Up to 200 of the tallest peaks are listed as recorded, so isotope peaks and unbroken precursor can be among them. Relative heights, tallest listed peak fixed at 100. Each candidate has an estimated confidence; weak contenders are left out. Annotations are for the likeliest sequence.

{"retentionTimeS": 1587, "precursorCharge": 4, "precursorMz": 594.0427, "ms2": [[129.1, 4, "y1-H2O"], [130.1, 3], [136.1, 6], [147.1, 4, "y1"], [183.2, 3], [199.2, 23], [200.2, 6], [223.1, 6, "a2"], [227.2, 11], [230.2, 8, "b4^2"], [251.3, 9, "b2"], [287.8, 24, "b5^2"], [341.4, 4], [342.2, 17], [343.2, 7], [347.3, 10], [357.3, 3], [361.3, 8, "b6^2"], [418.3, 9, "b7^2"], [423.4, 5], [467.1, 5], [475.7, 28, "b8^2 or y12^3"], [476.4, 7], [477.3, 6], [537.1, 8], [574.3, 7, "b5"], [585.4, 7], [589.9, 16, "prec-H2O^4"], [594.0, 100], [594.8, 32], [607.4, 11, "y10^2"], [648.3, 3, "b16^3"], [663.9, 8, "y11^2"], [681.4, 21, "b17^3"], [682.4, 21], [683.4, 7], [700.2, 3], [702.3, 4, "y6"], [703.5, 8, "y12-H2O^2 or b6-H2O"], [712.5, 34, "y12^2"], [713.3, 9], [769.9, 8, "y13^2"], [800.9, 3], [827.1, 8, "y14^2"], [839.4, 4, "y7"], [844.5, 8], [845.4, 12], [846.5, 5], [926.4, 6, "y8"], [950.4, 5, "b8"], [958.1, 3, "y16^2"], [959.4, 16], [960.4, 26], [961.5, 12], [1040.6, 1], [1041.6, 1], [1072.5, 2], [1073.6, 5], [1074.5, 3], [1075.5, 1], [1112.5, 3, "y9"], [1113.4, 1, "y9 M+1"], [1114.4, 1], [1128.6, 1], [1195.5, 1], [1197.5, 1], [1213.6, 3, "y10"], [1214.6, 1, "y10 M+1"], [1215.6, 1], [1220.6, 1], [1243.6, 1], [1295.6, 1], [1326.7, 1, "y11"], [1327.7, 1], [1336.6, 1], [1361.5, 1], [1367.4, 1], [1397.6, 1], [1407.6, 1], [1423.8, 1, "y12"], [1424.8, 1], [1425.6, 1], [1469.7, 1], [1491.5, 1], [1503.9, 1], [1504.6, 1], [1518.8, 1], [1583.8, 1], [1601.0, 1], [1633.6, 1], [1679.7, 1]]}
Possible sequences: {"HIAHDFNDPLTWSHNRVEGK": "99%"}
Mods: none | Elemental formula: C105H153N33O31 | Error: +0.3 ppm | Explained intensity: 39%

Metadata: Proteins were proteolysed with trypsin. MS2 spectra: HCD, acquired on Orbitrap Fusion. Fragments were measured at unit resolution, so match them within 0.5 m/z.